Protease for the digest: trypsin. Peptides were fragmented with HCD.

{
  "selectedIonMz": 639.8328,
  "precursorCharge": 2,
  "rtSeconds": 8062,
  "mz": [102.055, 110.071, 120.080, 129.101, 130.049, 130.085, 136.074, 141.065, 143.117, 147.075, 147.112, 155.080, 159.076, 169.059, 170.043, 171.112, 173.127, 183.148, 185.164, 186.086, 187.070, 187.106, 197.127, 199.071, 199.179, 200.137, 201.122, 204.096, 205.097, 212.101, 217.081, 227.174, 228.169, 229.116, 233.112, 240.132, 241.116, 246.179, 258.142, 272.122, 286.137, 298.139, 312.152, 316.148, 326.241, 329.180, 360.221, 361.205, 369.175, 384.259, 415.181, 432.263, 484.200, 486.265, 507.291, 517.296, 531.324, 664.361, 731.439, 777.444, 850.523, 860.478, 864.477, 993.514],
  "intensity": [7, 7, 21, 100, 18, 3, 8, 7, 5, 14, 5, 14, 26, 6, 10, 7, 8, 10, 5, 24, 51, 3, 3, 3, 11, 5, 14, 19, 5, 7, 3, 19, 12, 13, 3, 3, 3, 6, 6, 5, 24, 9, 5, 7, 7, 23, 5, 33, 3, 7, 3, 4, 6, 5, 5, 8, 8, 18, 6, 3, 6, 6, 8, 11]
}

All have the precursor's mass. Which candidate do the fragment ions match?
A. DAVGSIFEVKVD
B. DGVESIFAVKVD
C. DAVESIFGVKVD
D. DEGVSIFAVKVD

Which one? C, DAVESIFGVKVD. The b and y ions that match come to 5 for A, 4 for B, 10 for C and 3 for D.

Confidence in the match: 99%
Marked peaks: 102.055 = immonium E; 120.080 = immonium F; 159.076 = a2; 169.059 = b2-H2O; 187.070 = b2; 233.112 = y2; 258.142 = a3; 286.137 = b3; 298.139 = int. VES-H2O; 316.148 = int. VES; 361.205 = y3; 384.259 = int. GVKV; 415.181 = b4; 484.200 = b5-H2O; 517.296 = y5; 664.361 = y6; 777.444 = y7; 864.477 = y8; 993.514 = y9